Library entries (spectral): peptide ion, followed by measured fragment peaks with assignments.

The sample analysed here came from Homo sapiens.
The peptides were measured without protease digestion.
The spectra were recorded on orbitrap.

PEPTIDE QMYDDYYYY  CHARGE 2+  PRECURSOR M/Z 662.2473
• 110.071; 4
• 111.044; 1
• 119.049; 5
• 120.081; 7
• 123.044; 2
• 129.102; 3
• 133.086; 4
• 136.076; 100 [Y immonium]
• 147.044; 1
• 165.055; 9
• 167.081; 2
• 182.081; 11 [y1+]
• 203.102; 2
• 214.101; 1
• 221.128; 2
• 232.112; 1 [a2+]
• 233.165; 3
• 242.096; 1 [b2-H2O+]
• 251.103; 2 [int(YD-CO)]
• 260.106; 2 [b2+]
• 267.117; 2
• 279.098; 3 [int(YD)]
• 292.129; 4
• 299.139; 5
• 327.134; 1 [y2-H2O+]
• 345.144; 4 [y2+]
• 367.208; 2
• 376.113; 2
• 378.148; 2
• 394.124; 10 [int(YDD)]
• 405.158; 1 [b3-H2O+]
• 406.143; 2 [b3-NH3+]
• 512.166; 1
• 520.186; 2 [b4-H2O+]
• 521.170; 1 [b4-NH3+]
• 522.182; 1
• 525.164; 2 [int(MYDD)]
• 529.193; 1
• 538.197; 1 [b4+]
• 549.198; 5
• 557.187; 2 [int(YDDY)]
• 635.212; 5 [b5-H2O+]
• 636.195; 1 [b5-NH3+]
• 653.223; 2 [b5+]
• 770.282; 1
• 798.277; 1 [b6-H2O+]
• 1485.774; 1
• 1556.848; 2
• 1584.840; 1
Assignment confidence: near certain

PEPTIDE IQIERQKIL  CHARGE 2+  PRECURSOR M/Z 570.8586
• 110.071; 100
• 120.081; 38
• 129.102; 48
• 131.118; 28
• 136.076; 36
• 143.118; 8
• 165.055; 11
• 166.086; 9
• 175.119; 5
• 182.081; 17
• 184.073; 6
• 188.071; 9
• 197.129; 10
• 201.123; 11
• 216.098; 6
• 225.124; 13 [b2-NH3+]
• 242.150; 27 [b2+]
• 245.186; 5 [y2+]
• 316.130; 11
• 339.196; 8
• 348.201; 7
• 353.230; 31
• 356.204; 9
• 367.227; 33
• 390.745; 14
• 417.751; 9
• 427.302; 7
• 431.251; 7
• 431.749; 32
• 483.304; 21
• 510.277; 6
• 527.305; 13
• 542.305; 9 [int(ERQK)]
• 568.393; 52
• 596.388; 85
• 606.943; 11
• 638.371; 11
• 655.388; 46
• 657.440; 8 [y5+]
• 695.396; 6
• 698.371; 7
• 705.454; 8
• 733.445; 12
• 740.478; 5
• 749.397; 6
• 765.435; 17
• 766.421; 13
• 768.473; 7 [y6-H2O+]
• 780.483; 13
• 783.446; 20
• 785.463; 13
• 786.484; 25 [y6+]
• 816.511; 15
• 836.429; 8
• 862.490; 6
• 896.531; 44 [b7+]
• 899.568; 75 [y7+]
• 909.527; 11
• 981.621; 13 [a8+]
• 991.604; 14 [b8-H2O+]
• 1009.615; 37 [b8+]
• 1010.600; 14 [y8-NH3+]
• 1027.627; 28 [y8+]
• 1515.763; 6
Assignment confidence: near certain

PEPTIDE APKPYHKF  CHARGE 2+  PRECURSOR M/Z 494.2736
• 110.071; 55 [H immonium]
• 112.087; 3
• 115.087; 4
• 120.081; 17 [F immonium]
• 129.102; 100
• 132.102; 17
• 136.076; 55 [Y immonium]
• 138.066; 4
• 141.102; 32 [a2+]
• 143.118; 3
• 169.097; 10 [b2+]
• 173.129; 4
• 184.073; 7
• 197.129; 5
• 201.123; 4
• 203.081; 4
• 219.134; 8
• 226.155; 37
• 227.031; 9
• 227.114; 9
• 235.145; 6
• 243.134; 5
• 249.160; 5
• 266.162; 42
• 277.155; 4 [y2-NH3+]
• 279.182; 5 [b3-H2O+]
• 294.181; 17 [y2+]
• 301.130; 12
• 329.124; 5
• 350.198; 3
• 376.216; 5
• 376.887; 3
• 398.182; 38 [int(PYH)]
• 429.224; 6 [int(YHK)]
• 431.240; 21 [y3+]
• 437.750; 6
• 439.209; 5
• 487.226; 5
• 526.277; 39 [int(KPYH)]
• 544.288; 6
• 550.298; 5
• 578.305; 4
• 586.294; 4
• 594.303; 5 [y4+]
• 604.287; 5
• 627.394; 7
• 630.358; 13
• 654.370; 9
• 657.330; 4
• 659.346; 3
• 673.344; 4
• 682.362; 12
• 691.356; 39 [y5+]
• 698.325; 4
• 741.367; 20
• 743.441; 11
• 769.365; 10
• 819.451; 12 [y6+]
• 824.425; 15
• 828.400; 11
• 838.387; 5
• 873.489; 36
• 916.505; 5 [y7+]
• 986.573; 53
Assignment confidence: near certain

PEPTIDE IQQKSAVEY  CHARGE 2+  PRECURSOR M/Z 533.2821
• 110.071; 7
• 127.086; 15
• 129.102; 58
• 131.118; 29
• 136.076; 73 [Y immonium]
• 141.102; 7
• 155.081; 26
• 165.054; 52
• 169.097; 10
• 171.076; 15
• 182.081; 100 [y1+]
• 183.076; 6
• 201.124; 7
• 208.097; 7
• 225.123; 14 [b2-NH3+]
• 227.034; 7
• 229.118; 8
• 239.114; 6
• 239.150; 13
• 240.134; 19
• 242.150; 28 [b2+]
• 244.129; 29
• 247.108; 31
• 257.125; 11
• 268.129; 6
• 269.114; 11
• 283.140; 12
• 293.113; 61 [y2-H2O+]
• 301.150; 15
• 325.150; 7
• 339.166; 6
• 341.182; 8
• 351.166; 6
• 353.182; 8 [b3-NH3+]
• 370.208; 16 [b3+]
• 386.239; 8 [int(KSAV)]
• 396.188; 6
• 398.203; 15
• 438.200; 8
• 438.234; 12
• 451.229; 20
• 455.225; 7
• 467.261; 6
• 468.293; 6
• 469.276; 7
• 481.240; 9
• 495.256; 9
• 496.288; 11
• 498.232; 6
• 509.235; 42
• 514.297; 6
• 526.262; 11
• 580.308; 10
• 597.334; 8
• 607.319; 7
• 608.304; 16
• 624.344; 10
• 625.334; 11
• 638.362; 9 [b6-H2O+]
• 647.316; 18
• 656.373; 12 [b6+]
• 665.324; 65
• 738.376; 6
• 753.386; 8
Assignment confidence: near certain

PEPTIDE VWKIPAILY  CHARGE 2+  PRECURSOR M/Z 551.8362
• 110.071; 8
• 119.049; 5
• 120.081; 28
• 127.087; 41
• 129.102; 50
• 136.076; 80 [Y immonium]
• 141.102; 10
• 147.044; 6
• 159.091; 16 [W immonium]
• 165.055; 51
• 169.097; 48
• 182.081; 79 [y1+]
• 184.073; 11
• 187.087; 10
• 197.165; 12
• 199.181; 9
• 203.080; 11
• 207.113; 5
• 227.035; 11
• 227.176; 6
• 253.144; 13
• 254.187; 7
• 258.160; 26 [a2+]
• 259.122; 8
• 263.154; 7
• 282.182; 100 [int(IPA)]
• 286.155; 38 [b2+]
• 293.175; 17
• 295.165; 31 [y2+]
• 298.155; 9
• 301.217; 5
• 315.182; 13
• 334.218; 6
• 365.255; 13
• 367.270; 16
• 375.253; 7
• 381.250; 7
• 390.760; 7
• 395.265; 35 [int(IPAI)]
• 410.276; 20 [int(KIPA)]
• 414.250; 16 [b3+]
• 428.265; 6 [int(WKI)]
• 456.260; 18
• 478.339; 5
• 482.313; 7
• 495.365; 13
• 506.334; 6
• 509.322; 13 [b4-H2O+]
• 511.269; 7
• 523.360; 21
• 527.334; 72 [b4+]
• 569.345; 7
• 576.339; 15 [y5+]
• 582.341; 10
• 595.396; 10
• 596.355; 11
• 608.451; 6
• 624.350; 35
• 679.451; 5
• 695.424; 81 [b6+]
• 709.439; 25
• 737.434; 31
• 780.514; 11 [a7+]
• 808.508; 35 [b7+]
Assignment confidence: near certain